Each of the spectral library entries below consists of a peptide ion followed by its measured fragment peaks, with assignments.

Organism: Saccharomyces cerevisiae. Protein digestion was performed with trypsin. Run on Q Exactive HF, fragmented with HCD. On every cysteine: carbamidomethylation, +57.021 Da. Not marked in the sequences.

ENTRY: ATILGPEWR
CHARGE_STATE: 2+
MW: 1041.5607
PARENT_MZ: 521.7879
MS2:
100.076 5
110.060 2
120.081 14
127.087 4
145.097 11 = a2
155.082 11 = b2-H2O
159.092 2 = imm(W)
171.113 2 = LG internal
173.092 17 = b2
175.119 11 = y1
187.144 8 = TI-CO internal
197.129 2 = TI-H2O internal
199.181 14 = IL-CO internal
215.139 4 = TI internal
223.144 2
227.103 2 = PE internal
227.176 5 = IL internal
229.092 2
233.165 5
240.171 5
244.166 4
268.166 51 = b3-H2O
284.123 3 = GPE internal
286.176 10 = b3
294.150 6 = y4^2
325.186 5
343.197 2
344.171 4 = y2-NH3
361.198 32 = y2
376.160 3
442.209 2
490.244 2 = y3
570.266 4 = y4-NH3
587.294 25 = y4
627.289 8 = y5-NH3
644.315 100 = y5
740.375 2 = y6-NH3
757.399 65 = y6
782.383 2
870.484 16 = y7
Confidence: confident

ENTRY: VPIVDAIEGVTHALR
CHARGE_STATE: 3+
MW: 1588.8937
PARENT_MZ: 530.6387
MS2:
110.072 15 = imm(H)
120.081 23
129.102 20
130.065 22
136.076 46
159.092 27
169.134 21 = a2
175.119 15 = y1
183.149 76 = PI-CO internal
185.165 15
197.129 29 = b2
199.086 13
211.144 48 = PI internal
215.103 14 = VD internal
217.134 15
235.144 35
273.135 29
286.139 33 = VDA internal
300.154 13 = DAI internal
310.213 18 = b3
359.240 16 = y3
377.222 13 = y7^2
399.224 15 = IVDA internal
441.744 14 = y8^2
457.237 25
496.293 32
497.616 32 = y14^3
533.805 14 = y10^2
591.319 29 = y11^2
597.347 58 = y5
640.852 49 = y12^2
696.418 13 = y6
697.383 25
753.437 85 = y7
816.409 47
882.480 100 = y8
995.559 22 = y9
1025.510 18
1066.604 14 = y10
1181.629 27 = y11
Confidence: confident

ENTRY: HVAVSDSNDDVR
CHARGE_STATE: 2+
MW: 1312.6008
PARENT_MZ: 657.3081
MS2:
110.072 82 = imm(H)
129.102 55
138.066 9
147.113 14
164.118 9
166.061 13
175.119 15 = y1
209.140 100 = a2
232.140 11
234.123 7
234.145 9
237.134 71 = b2
251.150 17
274.187 58 = y2
290.161 21 = b3-H2O
308.172 15 = b3
315.164 7
331.197 19
386.241 10
387.243 10
407.240 8 = b4
414.234 11
415.237 14
520.220 28
565.262 9
566.265 19
567.267 22
576.761 12
705.317 17 = y6
720.291 8
800.407 10
896.456 11
897.457 28
898.461 39
902.379 12
907.373 22 = y8
982.502 8
1006.444 16 = y9
1077.481 80 = y10
1176.550 16 = y11
Confidence: confident